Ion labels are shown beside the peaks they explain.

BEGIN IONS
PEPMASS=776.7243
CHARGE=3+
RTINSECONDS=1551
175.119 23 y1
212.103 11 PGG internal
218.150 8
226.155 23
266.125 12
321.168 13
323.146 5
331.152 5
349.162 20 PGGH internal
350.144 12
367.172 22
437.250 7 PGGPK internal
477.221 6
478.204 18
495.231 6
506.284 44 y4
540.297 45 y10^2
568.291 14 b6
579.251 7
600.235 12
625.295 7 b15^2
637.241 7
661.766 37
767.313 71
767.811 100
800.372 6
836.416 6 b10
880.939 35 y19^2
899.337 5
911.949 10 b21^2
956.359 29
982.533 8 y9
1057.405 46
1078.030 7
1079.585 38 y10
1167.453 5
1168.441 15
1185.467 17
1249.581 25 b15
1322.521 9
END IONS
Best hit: MPGGPKPGGGPGMGAPGGHPKPPHR [strong, 90%]
Calculated mass: 2327.1528 Da | Explained intensity: 37% | From protein: Splicing factor, proline- and glutamine-rich (Sfpq, Q8VIJ6) | Species: Mus musculus

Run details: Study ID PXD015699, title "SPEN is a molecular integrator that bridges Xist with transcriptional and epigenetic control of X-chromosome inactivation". Species of origin: Mus musculus. Conditions of this sample: material: nuclear extract; extract: GFP-trap immunoprecipitate. Protease used: trypsin. Fragmentation was carried out by HCD, with Q Exactive HF-X as the instrument.